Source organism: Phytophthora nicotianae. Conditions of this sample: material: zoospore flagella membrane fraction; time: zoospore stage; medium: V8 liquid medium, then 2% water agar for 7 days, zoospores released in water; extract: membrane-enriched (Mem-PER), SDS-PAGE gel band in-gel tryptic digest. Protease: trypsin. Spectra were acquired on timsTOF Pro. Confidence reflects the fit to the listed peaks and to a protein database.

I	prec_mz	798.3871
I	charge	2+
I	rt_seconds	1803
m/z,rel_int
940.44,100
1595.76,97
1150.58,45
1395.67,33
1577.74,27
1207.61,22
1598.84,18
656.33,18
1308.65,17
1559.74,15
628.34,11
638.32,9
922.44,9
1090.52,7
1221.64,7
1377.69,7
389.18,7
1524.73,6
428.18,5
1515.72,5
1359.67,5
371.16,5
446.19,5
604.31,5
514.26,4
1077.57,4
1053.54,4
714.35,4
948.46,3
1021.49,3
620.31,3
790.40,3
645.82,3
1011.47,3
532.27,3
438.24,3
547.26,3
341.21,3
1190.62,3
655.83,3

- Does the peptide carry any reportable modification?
  No modifications to list.

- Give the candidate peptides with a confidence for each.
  {"AESTGPIPEEGFFSK": "confident"}

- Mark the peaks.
  y8 = 940.44, parent = 1595.76, y10 = 1150.58, y13 = 1395.67, y11 = 1207.61, b7 = 656.33, y12 = 1308.65, a7 = 628.34, b7-H2O = 638.32, y8-H2O = 922.44, y13-H2O = 1377.69, y14 = 1524.73, b5-H2O = 428.18, b4-H2O = 371.16, b5 = 446.19, y11++ = 604.31, y9 = 1053.54, y6 = 714.35, y12-H2O++ = 645.82, b10 = 1011.47

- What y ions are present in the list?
  y6, y8, y9, y10, y11, y12, y13 and y14.

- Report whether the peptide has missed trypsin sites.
  There are none.